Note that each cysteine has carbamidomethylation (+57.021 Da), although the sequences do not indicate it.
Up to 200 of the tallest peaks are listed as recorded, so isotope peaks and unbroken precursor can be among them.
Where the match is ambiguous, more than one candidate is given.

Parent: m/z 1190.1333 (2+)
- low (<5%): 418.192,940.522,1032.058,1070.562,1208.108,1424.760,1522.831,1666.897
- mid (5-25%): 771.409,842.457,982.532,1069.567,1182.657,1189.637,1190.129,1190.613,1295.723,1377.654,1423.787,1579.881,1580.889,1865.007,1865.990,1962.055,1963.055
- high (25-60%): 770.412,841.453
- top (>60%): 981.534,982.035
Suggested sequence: TTNTPPTSGVQLIEVAPELAGQR
Match confidence: 0.99
Other candidates: none
Mods: none
Formula: C102H171N29O36
Error: +3.3 ppm
Source protein: Pseudouridine synthase (rluC, A0A140FW35)
Protein positions: 2-24
Residues whose order the peaks leave open: T1-N3, P6-T7, P17-R23
Ions assigned:
mz,ion
981.534,y19++
982.035,y19++ 13C
770.412,y7
841.453,y8
1962.055,y19
982.532,y19++ 13C2
1069.567,y10
1423.787,y13
1963.055,y19 13C
1579.881,y15
1182.657,y11
1865.007,y18
1580.889,y15 13C
1190.129,prec++
842.457,y8 13C
1295.723,y12
771.409,y7 13C
940.522,y9
1522.831,y14
1032.058,y20++
418.192,b4
1666.897,y16
1070.562,y10 13C

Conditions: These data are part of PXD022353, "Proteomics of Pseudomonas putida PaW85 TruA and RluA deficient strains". The sample under study is from Pseudomonas putida KT2440. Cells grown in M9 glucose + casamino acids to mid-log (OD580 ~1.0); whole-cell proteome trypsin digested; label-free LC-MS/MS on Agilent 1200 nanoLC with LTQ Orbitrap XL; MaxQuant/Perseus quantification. Sample details: strain: PaW85 (KT2440 isogenic); material: whole cells; genotype: wild type; medium: M9 glucose + casamino acids; time: mid-log phase. Digestion enzyme: trypsin. Measurements were performed with LTQ Orbitrap XL as the instrument.